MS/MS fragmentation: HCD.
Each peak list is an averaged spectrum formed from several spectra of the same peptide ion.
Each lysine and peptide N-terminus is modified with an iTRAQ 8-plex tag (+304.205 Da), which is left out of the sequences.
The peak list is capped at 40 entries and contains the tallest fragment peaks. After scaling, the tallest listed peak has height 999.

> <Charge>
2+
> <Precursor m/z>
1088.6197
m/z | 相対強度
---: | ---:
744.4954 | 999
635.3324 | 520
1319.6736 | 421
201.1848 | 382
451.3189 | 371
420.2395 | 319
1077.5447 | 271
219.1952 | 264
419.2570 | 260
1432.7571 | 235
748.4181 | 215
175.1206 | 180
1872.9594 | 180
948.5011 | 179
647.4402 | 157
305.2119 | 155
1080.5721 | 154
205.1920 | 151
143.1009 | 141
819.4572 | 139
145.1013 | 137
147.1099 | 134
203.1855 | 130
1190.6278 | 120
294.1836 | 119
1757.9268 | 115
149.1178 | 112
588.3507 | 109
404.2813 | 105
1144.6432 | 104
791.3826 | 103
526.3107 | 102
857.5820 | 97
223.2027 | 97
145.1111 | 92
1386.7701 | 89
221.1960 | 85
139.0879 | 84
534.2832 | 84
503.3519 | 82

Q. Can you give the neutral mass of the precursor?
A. 2175.225 Da. Working: subtract the proton mass 1.00728 from the m/z, then multiply by 2.

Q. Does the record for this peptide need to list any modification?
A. No, nothing to report.

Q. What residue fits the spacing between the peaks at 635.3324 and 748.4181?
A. For a gap of 113.0857, the match is leucine or isoleucine (L/I), with residue mass 113.0841.

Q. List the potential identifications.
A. NTDIAEELELPPVK
Probability: 0.99

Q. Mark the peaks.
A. 451.3189 = y1 | 647.4402 = y3 | 744.4954 = y4 | 857.5820 = y5 | 419.2570 = b1 | 635.3324 = b3 | 748.4181 = b4 | 819.4572 = b5 | 948.5011 = b6 | 1077.5447 = b7 | 1190.6278 = b8 | 1319.6736 = b9 | 1432.7571 = b10 | 294.1836 = int PPV | 305.2119 = cleaved tag

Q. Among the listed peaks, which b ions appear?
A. b1, b3, b4, b5, b6, b7, b8, b9 and b10.